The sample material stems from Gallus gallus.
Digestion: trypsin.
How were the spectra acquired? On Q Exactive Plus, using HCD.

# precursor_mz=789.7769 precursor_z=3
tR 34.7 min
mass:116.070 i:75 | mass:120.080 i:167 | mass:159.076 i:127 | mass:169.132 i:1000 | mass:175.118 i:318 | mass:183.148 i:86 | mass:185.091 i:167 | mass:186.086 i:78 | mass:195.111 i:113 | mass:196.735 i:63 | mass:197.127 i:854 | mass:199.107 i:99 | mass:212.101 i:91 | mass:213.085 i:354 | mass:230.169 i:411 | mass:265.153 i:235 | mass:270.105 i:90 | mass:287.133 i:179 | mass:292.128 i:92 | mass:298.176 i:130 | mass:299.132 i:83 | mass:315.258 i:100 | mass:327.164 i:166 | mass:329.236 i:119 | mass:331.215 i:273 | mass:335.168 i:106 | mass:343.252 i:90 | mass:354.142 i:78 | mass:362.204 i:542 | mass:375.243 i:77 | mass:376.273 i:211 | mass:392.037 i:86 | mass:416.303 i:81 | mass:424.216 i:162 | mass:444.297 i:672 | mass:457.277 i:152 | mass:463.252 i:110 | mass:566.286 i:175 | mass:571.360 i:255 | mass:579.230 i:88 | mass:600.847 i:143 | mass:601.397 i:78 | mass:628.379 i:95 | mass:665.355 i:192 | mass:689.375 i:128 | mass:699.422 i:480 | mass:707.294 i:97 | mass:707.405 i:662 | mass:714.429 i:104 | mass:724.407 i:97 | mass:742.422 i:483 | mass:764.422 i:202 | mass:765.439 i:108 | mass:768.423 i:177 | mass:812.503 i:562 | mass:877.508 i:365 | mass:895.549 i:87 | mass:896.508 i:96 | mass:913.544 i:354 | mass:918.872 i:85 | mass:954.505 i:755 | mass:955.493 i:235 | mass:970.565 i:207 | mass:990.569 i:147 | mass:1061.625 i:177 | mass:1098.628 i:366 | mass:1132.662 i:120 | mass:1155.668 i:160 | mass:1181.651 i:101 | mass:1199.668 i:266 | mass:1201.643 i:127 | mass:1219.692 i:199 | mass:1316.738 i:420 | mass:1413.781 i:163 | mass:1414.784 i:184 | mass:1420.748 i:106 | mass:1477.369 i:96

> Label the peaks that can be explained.
954.505 is b7, 444.297 is b2, 707.405 is y13++, 362.204 is internal VVY, 742.422 is b5, 1316.738 is y12, 230.169 is cleaved tag, 877.508 is y7, 175.118 is y1, 331.215 is b1, 764.422 is y6, 1219.692 is y11, 665.355 is y5, 1414.784 is y13 isotope, 1061.625 is y9, 566.286 is y4, 327.164 is internal PSAA, 1413.781 is y13, 424.216 is internal PPSAA, 298.176 is internal IPS, 1132.662 is y10, 714.429 is a5, 724.407 is b5-H2O, 628.379 is b4, 299.132 is internal PSN, 416.303 is a2

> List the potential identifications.
* (+229.16)-TIPSNPDPPSAAILVVYLDR (99%)

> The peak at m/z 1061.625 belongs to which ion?
Ion y9 is the peak at m/z 1061.625: the last 9 residues (AILVVYLDR), charge 1+.

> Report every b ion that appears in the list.
b1, b2, b4, b5 and b7.